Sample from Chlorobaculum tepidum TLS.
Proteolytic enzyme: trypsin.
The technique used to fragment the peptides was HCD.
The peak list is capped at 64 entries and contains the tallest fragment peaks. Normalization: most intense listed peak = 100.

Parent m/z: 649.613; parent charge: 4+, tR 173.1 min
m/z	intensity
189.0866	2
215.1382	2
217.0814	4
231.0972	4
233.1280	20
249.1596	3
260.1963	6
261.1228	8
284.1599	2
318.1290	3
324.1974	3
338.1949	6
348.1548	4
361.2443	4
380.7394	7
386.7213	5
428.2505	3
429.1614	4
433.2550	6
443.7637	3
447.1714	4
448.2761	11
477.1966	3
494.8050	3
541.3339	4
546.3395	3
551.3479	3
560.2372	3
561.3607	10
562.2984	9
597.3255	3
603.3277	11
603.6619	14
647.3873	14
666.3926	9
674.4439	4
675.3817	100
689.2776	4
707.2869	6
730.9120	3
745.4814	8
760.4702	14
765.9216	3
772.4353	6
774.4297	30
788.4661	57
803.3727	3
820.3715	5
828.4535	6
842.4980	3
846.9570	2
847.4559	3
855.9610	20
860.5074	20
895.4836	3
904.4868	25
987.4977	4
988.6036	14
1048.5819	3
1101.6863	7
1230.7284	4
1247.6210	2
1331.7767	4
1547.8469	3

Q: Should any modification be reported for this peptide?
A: None to report.

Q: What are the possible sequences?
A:
#1 IYRIEIPYSETEIKDAIISTIK [99%]

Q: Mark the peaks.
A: y_2 260.1963, y_3 361.2443, y_4 448.2761, y_5 561.3607, y_6 674.4439, y_7 745.4814, y_8 860.5074, y_9 988.6036, y_9++ 494.8050, y_10 1101.6863, y_10++ 551.3479, y_11 1230.7284, y_12 1331.7767, y_12++ 666.3926, y_13++ 730.9120, y_14 1547.8469, y_14++ 774.4297, y_15++ 855.9610, y_16++ 904.4868, y_16+++ 603.3277, b_3 433.2550, b_4 546.3395, b_5 675.3817, b_5++ 338.1949, b_6 788.4661, b_8 1048.5819, y_8-H2O 842.4980, y_14-NH3++ 765.9216, y_15-H2O++ 846.9570, y_16-H2O++ 895.4836, b_10-NH3 1247.6210, a_2 249.1596, a_5 647.3873, a_6 760.4702, internal ST 189.0866, internal TI 215.1382, internal SE 217.0814, internal ET 231.0972, internal PY-CO 233.1280, internal PY 261.1228, internal SET 318.1290, internal PYS 348.1548, internal IKDA 428.2505, internal SETE 447.1714, internal PYSE 477.1966, internal YRIE 562.2984, internal PYSETE 707.2869, y_16+++ iso1 603.6619, y_15-H2O++ iso1 847.4559